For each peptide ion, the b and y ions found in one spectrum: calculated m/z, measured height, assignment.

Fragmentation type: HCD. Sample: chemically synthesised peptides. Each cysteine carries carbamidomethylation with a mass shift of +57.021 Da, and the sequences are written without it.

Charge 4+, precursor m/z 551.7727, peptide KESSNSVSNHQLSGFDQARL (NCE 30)
132.102   61 "y1" / 173.092   4 "b3++" / 258.145   6 "b2" / 288.203   11 "y2" /
301.666   8 "y5++" / 317.146   7 "b6++" / 345.177   6 "b3" / 359.240   53 "y3" /
432.209   4 "b4" / 487.299   82 "y4" / 535.747   22 "b10++" / 546.252   6 "b5" /
599.776   50 "b11++" / 602.326   100 "y5" / 633.284   39 "b6" / 636.328   9 "y11++" /
656.318   20 "b12++" / 699.834   5 "b13++" / 728.345   41 "b14++" / 732.352   6 "b7" /
736.866   14 "y13++" / 749.394   11 "y6" / 801.879   6 "b15++" / 806.416   23 "y7" /
893.448   23 "y8" / 1006.532   13 "y9" / 1070.486   7 "b10"

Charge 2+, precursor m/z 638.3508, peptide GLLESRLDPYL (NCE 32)
132.102   13 "y1" / 171.113   15 "b2" / 284.197   8 "b3" / 295.165   11 "y2" /
392.218   25 "y3" / 413.239   2 "b4" / 442.745   3 "b8++" / 491.272   8 "b9++" /
507.245   3 "y4" / 572.803   3 "b10++" / 656.373   8 "b6" / 769.457   9 "b7" /
776.430   3 "y6" / 863.462   24 "y7" / 884.484   100 "b8" / 981.536   23 "b9" /
992.505   41 "y8" / 1105.589   29 "y9" / 1144.600   19 "b10"

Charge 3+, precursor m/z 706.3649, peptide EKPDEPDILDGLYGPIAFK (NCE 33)
147.113   27 "y1" / 258.145   9 "b2" / 288.181   10 "y5++" / 294.181   31 "y2" /
365.218   34 "y3" / 398.224   7 "y7++" / 470.225   22 "b4" / 478.302   8 "y4" /
575.355   27 "y5" / 599.267   9 "b5" / 605.285   4 "b11++" / 632.377   85 "y6" /
795.440   100 "y7" / 811.347   6 "b7" / 908.524   5 "y8" / 965.545   15 "y9" /
1037.515   5 "b9" / 1080.572   8 "y10" / 1152.542   3 "b10" / 1209.563   22 "b11" /
1322.647   6 "b12"